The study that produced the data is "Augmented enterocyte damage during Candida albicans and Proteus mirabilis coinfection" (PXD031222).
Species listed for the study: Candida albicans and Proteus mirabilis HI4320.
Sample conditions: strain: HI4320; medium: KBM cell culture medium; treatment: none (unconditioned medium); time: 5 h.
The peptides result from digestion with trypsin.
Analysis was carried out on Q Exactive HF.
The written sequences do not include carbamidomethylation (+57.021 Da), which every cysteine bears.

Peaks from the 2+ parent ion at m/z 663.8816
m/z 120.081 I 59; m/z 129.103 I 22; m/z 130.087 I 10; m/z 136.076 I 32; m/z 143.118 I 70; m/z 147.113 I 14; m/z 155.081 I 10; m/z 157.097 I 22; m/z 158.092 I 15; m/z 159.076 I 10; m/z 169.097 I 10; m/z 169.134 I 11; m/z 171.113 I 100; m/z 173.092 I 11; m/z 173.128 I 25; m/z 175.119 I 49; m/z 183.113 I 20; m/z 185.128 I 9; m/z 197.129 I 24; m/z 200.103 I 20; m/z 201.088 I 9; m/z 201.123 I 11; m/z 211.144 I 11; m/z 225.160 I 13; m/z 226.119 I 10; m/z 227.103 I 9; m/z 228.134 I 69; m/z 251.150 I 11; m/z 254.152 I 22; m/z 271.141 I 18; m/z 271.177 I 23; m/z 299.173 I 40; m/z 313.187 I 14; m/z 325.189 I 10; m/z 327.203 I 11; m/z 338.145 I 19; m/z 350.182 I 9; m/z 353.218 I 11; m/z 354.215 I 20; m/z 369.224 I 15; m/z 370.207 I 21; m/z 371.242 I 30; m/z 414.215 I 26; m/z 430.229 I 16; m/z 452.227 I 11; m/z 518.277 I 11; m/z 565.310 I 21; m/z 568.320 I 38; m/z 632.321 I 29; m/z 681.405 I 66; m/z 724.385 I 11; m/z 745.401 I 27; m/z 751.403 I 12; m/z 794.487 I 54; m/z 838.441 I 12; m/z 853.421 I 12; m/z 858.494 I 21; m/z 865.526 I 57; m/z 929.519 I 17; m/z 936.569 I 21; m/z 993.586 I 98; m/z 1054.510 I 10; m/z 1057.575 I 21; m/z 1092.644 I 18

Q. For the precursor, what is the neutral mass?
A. 1325.749 Da, where the mass equals 2 times (m/z − 1.00728).

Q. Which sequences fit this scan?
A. VAVGAALLNM(ox)PVR
Estimated confidence: high, 99%

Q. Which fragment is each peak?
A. 143.118 -> a2, 158.092 -> y1-NH3, 171.113 -> b2, 175.119 -> y1, 200.103 -> int GAA, 228.134 -> int AVG, 299.173 -> int AVGA, 313.187 -> int GAAL, 327.203 -> b4, 354.215 -> y3-NH3, 371.242 -> y3, 518.277 -> y4, 568.320 -> y5-CH4SO, 632.321 -> y5, 681.405 -> y6-CH4SO, 745.401 -> y6, 794.487 -> y7-CH4SO, 858.494 -> y7, 865.526 -> y8-CH4SO, 929.519 -> y8, 936.569 -> y9-CH4SO, 993.586 -> y10-CH4SO, 1057.575 -> y10